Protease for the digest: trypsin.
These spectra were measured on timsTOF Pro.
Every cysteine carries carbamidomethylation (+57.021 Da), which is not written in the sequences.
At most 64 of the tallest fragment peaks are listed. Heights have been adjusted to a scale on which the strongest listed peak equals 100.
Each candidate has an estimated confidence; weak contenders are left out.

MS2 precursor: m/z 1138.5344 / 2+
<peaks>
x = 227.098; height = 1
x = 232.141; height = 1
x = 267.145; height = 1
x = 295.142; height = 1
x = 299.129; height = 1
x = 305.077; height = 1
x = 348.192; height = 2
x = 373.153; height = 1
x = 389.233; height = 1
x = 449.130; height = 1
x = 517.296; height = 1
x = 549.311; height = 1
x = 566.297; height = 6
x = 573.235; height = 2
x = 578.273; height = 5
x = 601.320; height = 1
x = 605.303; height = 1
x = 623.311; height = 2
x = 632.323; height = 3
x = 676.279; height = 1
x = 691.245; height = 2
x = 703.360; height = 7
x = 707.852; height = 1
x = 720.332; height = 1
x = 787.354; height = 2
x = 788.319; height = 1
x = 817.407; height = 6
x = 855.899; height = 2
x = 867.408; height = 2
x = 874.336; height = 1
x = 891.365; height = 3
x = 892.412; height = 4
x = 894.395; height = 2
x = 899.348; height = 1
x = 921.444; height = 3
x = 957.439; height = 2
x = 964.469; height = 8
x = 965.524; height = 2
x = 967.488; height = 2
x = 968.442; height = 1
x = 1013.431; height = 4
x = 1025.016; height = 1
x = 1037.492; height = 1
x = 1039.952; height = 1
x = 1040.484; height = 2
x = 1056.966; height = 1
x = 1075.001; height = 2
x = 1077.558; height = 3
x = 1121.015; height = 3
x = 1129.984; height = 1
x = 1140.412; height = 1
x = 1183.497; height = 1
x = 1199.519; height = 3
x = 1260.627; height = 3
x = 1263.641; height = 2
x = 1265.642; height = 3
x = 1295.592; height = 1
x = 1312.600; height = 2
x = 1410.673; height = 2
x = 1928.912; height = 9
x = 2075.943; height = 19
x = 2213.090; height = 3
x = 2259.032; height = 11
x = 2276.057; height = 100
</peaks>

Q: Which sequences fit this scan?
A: TVFFAGNEM(ox)WIFNADQIEK
Confidence: 99%

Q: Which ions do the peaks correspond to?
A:
- 348.192: b3
- 389.233: y3
- 517.296: y4
- 566.297: b5
- 605.303: b6-H2O
- 623.311: b6
- 632.323: y5
- 703.360: y6
- 720.332: b7-NH3
- 817.407: y7
- 855.899: y14++
- 964.469: y8
- 1013.431: b9
- 1077.558: y9
- 1199.519: b10
- 1263.641: y10
- 1295.592: b11-NH3
- 1312.600: b11
- 1410.673: y11
- 1928.912: y16
- 2075.943: y17
- 2276.057: p

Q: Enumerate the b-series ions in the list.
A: b3, b5, b6, b9, b10 and b11.

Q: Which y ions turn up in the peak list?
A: y3, y4, y5, y6, y7, y8, y9, y10, y11, y14, y16 and y17.

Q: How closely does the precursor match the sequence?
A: The deviation from the calculated m/z of 1138.5383 is -3.4 ppm.

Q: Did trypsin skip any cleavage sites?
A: None present.